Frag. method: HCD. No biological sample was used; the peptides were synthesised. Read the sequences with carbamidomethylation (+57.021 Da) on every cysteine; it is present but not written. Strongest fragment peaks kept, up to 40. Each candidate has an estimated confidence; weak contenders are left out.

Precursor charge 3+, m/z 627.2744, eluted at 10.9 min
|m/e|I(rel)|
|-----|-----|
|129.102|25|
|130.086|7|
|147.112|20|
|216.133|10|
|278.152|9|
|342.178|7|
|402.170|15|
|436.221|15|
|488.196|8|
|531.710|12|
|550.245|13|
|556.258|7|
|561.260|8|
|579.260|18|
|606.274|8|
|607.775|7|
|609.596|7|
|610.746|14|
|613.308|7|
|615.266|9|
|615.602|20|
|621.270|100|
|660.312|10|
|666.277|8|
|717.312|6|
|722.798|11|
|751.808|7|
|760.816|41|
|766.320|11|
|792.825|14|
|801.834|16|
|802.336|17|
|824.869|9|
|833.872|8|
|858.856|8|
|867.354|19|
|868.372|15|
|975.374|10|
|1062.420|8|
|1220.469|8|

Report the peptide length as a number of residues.
It contains 19 residues.

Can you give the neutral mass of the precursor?
The neutral mass is 1878.801 Da, from (m/z − 1.00728) × 3.

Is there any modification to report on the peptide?
No, none to report.

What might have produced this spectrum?
  GSSKSNVGTSGDHDDSAMK, 0.99

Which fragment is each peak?
* 621.270 = p-H2O+++
* 760.816 = y15++
* 129.102 = y1-H2O
* 147.112 = y1
* 867.354 = b18++
* 802.336 = b17++ isotope
* 801.834 = b17++
* 868.372 = y17++
* 436.221 = y4
* 402.170 = y7++
* 610.746 = y12++
* 792.825 = b17-H2O++
* 550.245 = y16+++
* 531.710 = y10++
* 722.798 = b15++
* 766.320 = b16++
* 216.133 = SK internal
* 975.374 = y9
* 278.152 = y2
* 824.869 = y16++
* 1062.420 = y10
* 561.260 = b6
* 488.196 = y9++
* 1220.469 = y12
* 666.277 = y6
* 342.178 = b4-H2O
* 607.775 = b13++
* 751.808 = y15-H2O++
* 130.086 = y1-NH3